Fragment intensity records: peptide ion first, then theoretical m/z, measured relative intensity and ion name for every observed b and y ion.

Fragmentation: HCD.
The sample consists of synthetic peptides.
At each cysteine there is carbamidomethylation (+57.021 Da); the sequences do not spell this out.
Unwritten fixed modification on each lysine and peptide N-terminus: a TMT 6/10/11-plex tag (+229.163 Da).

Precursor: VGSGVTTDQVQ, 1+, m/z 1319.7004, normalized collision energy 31
{329.239, 16} b_1
{386.260, 6} b_2
{473.292, 11} b_3
{530.314, 19} b_4
{629.382, 31} b_5
{730.430, 26} b_6
{831.477, 11} b_7
{946.504, 100} b_8
{991.469, 4} y_10
{1074.563, 64} b_9
{1173.631, 46} b_10

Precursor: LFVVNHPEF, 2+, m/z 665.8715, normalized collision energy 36
{166.086, 3} y_1
{295.129, 8} y_2
{343.254, 27} b_1
{392.182, 52} y_3
{470.284, 15} b_6(2+)
{490.323, 48} b_2
{518.811, 2} b_7(2+)
{529.241, 3} y_4
{583.332, 7} b_8(2+)
{589.391, 69} b_3
{643.283, 1} y_5
{688.460, 57} b_4
{802.502, 100} b_5
{939.561, 13} b_6

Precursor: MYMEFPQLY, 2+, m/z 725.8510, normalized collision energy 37
{182.081, 6} y_1
{295.165, 5} y_2
{361.211, 10} b_1
{520.277, 3} y_4
{524.274, 17} b_2
{655.315, 22} b_3
{784.357, 100} b_4
{931.426, 65} b_5
{1028.478, 2} b_6
{1156.537, 8} b_7

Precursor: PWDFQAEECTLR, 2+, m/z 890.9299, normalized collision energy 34
{175.119, 40} y_1
{288.203, 9} y_2
{327.223, 4} b_1
{389.251, 6} y_3
{513.302, 13} b_2
{549.281, 23} y_4
{628.329, 100} b_3
{678.324, 24} y_5
{775.398, 16} b_4
{807.367, 5} y_6
{878.404, 11} y_7
{903.456, 25} b_5
{974.493, 16} b_6
{1006.462, 9} y_8
{1103.536, 17} b_7
{1153.531, 61} y_9
{1232.578, 15} b_8
{1268.558, 12} y_10
{1392.609, 2} b_9
{1454.637, 5} y_11
{1493.657, 3} b_10

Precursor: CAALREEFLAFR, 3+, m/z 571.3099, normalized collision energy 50
{175.119, 100} y_1
{322.187, 10} y_2
{390.201, 72} b_1
{393.224, 15} y_3
{401.234, 9} b_5(2+)
{461.238, 76} b_2
{465.755, 6} b_6(2+)
{506.309, 14} y_4
{530.276, 32} b_7(2+)
{532.275, 67} b_3
{590.827, 4} y_9(2+)
{603.811, 7} b_8(2+)
{645.359, 18} b_4
{653.377, 13} y_5
{782.420, 8} y_6
{911.462, 9} y_7
{930.503, 3} b_6
{1059.545, 2} b_7
{1206.614, 3} b_8